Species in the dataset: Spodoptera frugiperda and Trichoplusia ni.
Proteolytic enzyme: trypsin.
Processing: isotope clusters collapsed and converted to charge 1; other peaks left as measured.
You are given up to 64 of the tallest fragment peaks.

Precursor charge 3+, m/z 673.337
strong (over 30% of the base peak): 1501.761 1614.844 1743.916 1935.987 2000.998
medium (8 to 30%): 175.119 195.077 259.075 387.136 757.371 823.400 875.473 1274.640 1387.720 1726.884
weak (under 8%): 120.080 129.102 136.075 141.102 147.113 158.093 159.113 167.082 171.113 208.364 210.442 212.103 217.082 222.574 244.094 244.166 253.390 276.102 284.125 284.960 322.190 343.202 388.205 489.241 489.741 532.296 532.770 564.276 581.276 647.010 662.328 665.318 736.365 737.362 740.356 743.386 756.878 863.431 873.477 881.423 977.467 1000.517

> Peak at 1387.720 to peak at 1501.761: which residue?
Measured gap 114.041 versus residue mass 114.043: a match to asparagine (N).

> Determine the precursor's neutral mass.
Computed: 2016.989 Da. Method: (m/z − 1.00728) × 3.

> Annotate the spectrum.
mz,ion
1501.76,y_12
1614.84,y_13
1387.72,y_11
1274.64,y_10
387.14,b_3-NH3
175.12,y_1
259.08,b_2-NH3
863.43,y_14-NH3^2+
581.28,y_9^2+
276.10,b_2
212.10,b_2-CH4SO
388.21,y_6^2+
158.09,y_1-NH3

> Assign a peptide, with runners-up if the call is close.
QM[Oxidation]QLNILEQEEDLSRR (near certain, 99%)

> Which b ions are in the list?
b2.

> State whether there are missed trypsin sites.
missed=1; after R15.

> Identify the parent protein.
EH domain-binding protein 1 isoform X1 (LOC118276677, A0A9R0DYL5, Spodoptera frugiperda), residues 984 to 999 (other genes whose proteins hold it: 1).

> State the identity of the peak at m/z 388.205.
The ion observed at m/z 388.205 is y_6^2+. It represents the last 6 residues (EDLSRR), charge 2+.